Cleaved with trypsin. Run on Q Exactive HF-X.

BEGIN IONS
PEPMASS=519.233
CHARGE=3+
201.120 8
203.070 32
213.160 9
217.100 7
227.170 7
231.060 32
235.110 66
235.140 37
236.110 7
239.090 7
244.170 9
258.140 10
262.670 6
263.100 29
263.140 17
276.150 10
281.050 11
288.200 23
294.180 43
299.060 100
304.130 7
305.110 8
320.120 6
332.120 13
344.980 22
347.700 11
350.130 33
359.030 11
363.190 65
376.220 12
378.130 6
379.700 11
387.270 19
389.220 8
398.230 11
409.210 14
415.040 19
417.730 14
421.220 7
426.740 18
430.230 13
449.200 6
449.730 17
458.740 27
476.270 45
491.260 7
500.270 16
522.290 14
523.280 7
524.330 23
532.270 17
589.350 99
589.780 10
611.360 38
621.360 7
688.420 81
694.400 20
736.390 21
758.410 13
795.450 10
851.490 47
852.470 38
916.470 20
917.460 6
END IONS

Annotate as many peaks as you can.
- a2, 203.070
- b2, 231.060
- y4 2+, 262.670
- y2, 288.200
- y6-CH4SO 2+, 347.700
- a3, 350.130
- b3, 378.130
- y6 2+, 379.700
- y3, 387.270
- y7-H2O 2+, 421.220
- y8-CH4SO 2+, 426.740
- y7 2+, 430.230
- y8-H2O 2+, 449.730
- y8 2+, 458.740
- y9-CH4SO 2+, 500.270
- y4, 524.330
- y9 2+, 532.270
- y10 2+, 589.780
- y5, 611.360
- y6-CH4SO, 694.400
- y6, 758.410
- y7-CH4SO, 795.450
- y8-CH4SO, 852.470
- y8, 916.470

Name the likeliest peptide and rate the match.
DDFDFGTM[Oxidation]SHVIR (99%)

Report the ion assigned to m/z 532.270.
m/z 532.270, ion y9 2+, the last 9 residues (FGTMSHVIR), charge 2+.